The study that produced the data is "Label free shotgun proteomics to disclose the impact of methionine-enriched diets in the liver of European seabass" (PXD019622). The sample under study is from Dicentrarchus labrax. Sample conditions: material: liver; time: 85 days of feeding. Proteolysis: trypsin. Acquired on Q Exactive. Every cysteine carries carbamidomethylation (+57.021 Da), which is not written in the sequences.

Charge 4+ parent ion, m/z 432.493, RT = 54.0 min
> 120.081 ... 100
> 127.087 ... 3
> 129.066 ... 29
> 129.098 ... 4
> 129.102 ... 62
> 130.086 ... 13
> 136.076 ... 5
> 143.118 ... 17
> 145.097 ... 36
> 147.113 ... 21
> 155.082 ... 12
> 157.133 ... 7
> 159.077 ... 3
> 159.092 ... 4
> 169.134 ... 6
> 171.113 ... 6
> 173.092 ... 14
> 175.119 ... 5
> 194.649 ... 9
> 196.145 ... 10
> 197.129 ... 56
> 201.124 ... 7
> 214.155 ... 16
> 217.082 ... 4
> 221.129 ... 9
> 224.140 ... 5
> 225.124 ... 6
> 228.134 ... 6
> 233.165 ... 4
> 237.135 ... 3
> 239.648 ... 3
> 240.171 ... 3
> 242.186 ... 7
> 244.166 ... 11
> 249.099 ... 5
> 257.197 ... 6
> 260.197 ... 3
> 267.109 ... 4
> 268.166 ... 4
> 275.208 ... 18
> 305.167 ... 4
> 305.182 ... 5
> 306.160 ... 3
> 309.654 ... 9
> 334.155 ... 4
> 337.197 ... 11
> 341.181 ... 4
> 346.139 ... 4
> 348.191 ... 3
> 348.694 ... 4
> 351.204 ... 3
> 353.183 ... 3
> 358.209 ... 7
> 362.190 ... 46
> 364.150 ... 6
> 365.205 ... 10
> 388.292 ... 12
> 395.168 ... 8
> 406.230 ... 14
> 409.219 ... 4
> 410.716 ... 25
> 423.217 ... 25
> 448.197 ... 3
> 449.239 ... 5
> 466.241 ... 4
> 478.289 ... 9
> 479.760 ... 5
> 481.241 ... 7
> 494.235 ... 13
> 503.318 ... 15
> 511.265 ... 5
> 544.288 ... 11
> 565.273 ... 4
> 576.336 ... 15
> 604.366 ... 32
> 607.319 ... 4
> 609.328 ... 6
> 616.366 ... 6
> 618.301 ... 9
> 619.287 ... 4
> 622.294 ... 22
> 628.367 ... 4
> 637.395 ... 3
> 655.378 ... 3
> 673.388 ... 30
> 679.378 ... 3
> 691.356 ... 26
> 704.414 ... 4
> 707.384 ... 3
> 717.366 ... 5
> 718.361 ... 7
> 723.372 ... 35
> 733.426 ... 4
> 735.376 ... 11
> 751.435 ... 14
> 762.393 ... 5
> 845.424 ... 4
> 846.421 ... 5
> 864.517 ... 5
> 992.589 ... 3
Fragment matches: 147.11 y1 +K | 275.21 y2 +K | 388.29 y3 +I | 194.65 y3^2 | 503.32 y4 +D | 604.37 y5 +T | 751.44 y6 +F | 864.52 y7 +I | 679.38 y11^2 | 735.38 b7 | 129.10 y1-H2O | 130.09 y1-NH3 | 257.20 y2-H2O | 733.43 y6-H2O | 224.14 b2-H2O | 225.12 b2-NH3 | 353.18 b4-NH3 | 481.24 b5-H2O | 618.30 b6-H2O | 619.29 b6-NH3 | 309.65 b6-H2O^2 | 717.37 b7-H2O | 845.42 b8-H2O | 423.22 b8-H2O^2 | 479.76 b9-H2O^2 | 214.16 a2 | 707.38 a7 | 346.14 internal FTD-H2O | 364.15 internal FTD | 395.17 internal GAEH | 494.24 internal EHVQ | 120.08 immonium F
Ranked matches:
#1 QIGAEHVQIFTDIKK (99%)
PTMs: none | Monoisotopic mass: 1725.9414 Da | Backbone bonds with an ion: 9 of 14 | From protein: Zgc:162297 (zgc:162297, A0A8P4G5M6) | Taxon: Dicentrarchus labrax | Residues the ladder does not order: Q1-A4, E5-V7
Likely co-fragmented peptide: TAFWNPK (2+, m/z 432.22): 173.09 b2 | 244.17 y2 | 358.21 y3 | 544.29 y4 | 691.36 y5 | 762.39 y6